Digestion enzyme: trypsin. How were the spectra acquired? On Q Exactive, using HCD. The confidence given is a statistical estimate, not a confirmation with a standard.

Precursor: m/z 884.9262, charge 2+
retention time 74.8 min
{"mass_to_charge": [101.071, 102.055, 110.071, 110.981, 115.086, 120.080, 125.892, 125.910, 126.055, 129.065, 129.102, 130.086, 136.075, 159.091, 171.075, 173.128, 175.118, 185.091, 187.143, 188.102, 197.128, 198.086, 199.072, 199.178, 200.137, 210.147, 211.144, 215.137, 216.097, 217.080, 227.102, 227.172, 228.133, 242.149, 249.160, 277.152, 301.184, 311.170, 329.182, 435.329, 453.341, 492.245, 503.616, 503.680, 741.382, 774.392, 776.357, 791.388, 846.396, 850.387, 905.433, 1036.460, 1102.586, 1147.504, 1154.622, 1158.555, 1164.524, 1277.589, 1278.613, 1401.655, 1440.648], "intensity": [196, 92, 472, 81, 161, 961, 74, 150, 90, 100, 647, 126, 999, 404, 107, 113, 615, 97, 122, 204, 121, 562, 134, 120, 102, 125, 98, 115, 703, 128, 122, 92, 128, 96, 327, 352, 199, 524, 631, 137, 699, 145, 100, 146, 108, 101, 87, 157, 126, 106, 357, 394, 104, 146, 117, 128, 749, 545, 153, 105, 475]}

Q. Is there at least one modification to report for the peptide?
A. No, none to report.

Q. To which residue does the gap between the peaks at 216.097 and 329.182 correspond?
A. That is a gap of 113.085, so it matches leucine or isoleucine (L/I) (residue mass 113.084).

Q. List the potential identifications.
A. NTLYLQMNSLRAEDT - near certain

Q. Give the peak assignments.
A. 791.388 y7, 905.433 y8, 1036.460 y9, 1164.524 y10, 216.097 b2, 329.182 b3, 492.245 b4, 102.055 y1-H2O, 217.080 y2-H2O, 1147.504 y10-NH3, 198.086 b2-H2O, 199.072 b2-NH3, 311.170 b3-H2O, 188.102 a2, 301.184 a3, 101.071 imm Q, 136.075 imm Y

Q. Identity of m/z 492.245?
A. Peak m/z 492.245 -> b4: the first 4 residues (NTLY), charge 1+.

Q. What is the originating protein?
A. Immunoglobulin heavy variable 3-30-5 (IGHV3-30-5, P0DP03, Homo sapiens), residues 96 to 110; number of other genes with the same peptide: 6.

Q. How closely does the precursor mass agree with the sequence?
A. The theoretical value, m/z 884.9304, yields a relative error of -4.7 ppm.